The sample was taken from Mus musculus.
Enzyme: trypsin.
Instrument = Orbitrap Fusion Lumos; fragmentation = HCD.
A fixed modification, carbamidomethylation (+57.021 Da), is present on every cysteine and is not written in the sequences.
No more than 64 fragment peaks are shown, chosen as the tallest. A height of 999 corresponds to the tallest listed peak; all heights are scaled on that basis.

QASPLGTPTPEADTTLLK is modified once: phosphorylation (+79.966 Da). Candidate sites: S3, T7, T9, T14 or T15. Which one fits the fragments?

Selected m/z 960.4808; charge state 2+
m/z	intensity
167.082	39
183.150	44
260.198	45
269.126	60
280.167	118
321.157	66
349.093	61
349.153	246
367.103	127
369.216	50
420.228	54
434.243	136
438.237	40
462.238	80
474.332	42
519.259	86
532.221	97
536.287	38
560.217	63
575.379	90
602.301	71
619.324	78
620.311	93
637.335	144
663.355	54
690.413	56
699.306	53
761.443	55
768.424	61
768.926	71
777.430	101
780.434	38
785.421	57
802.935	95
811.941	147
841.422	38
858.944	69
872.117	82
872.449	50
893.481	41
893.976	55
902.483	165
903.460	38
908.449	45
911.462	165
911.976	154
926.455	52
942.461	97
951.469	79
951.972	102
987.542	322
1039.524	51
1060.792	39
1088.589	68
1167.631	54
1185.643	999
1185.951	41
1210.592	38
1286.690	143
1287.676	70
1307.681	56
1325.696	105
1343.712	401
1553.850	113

There is a fit between b3 at 367.103, y12 at 1286.690 and y13 at 1343.712 and S3, and none between b3 at 367.103, y12 at 1286.690 and y13 at 1343.712 and T7. S3, not T9, is consistent with y11 at 1185.643, y12 at 1286.690 and y13 at 1343.712. S3 fits y9 at 987.542, y11 at 1185.643 and y13 at 1343.712; the alternative, T14, fails to. QAS[+79.9663]PLGTPTPEADTTLLK, with S3 as the site.

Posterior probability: 99%
Identified fragments:
- 260.198: y2
- 269.126: b3-H3PO4
- 349.093: b3-H2O
- 367.103: b3
- 369.216: int PLGT
- 474.332: y4
- 536.287: b6-H3PO4
- 560.217: b5-NH3
- 575.379: y5
- 637.335: b7-H3PO4
- 663.355: y13-H2O(2+)
- 690.413: y6
- 761.443: y7
- 768.424: y15-H2O(2+)
- 768.926: y15-H2O(2+) 13C
- 777.430: y15(2+)
- 811.941: y16-H3PO4(2+)
- 951.469: precursor-H2O(2+)
- 951.972: precursor-NH3(2+)
- 987.542: y9
- 1088.589: y10
- 1167.631: y11-H2O
- 1185.643: y11
- 1286.690: y12
- 1325.696: y13-H2O
- 1343.712: y13
- 1553.850: y15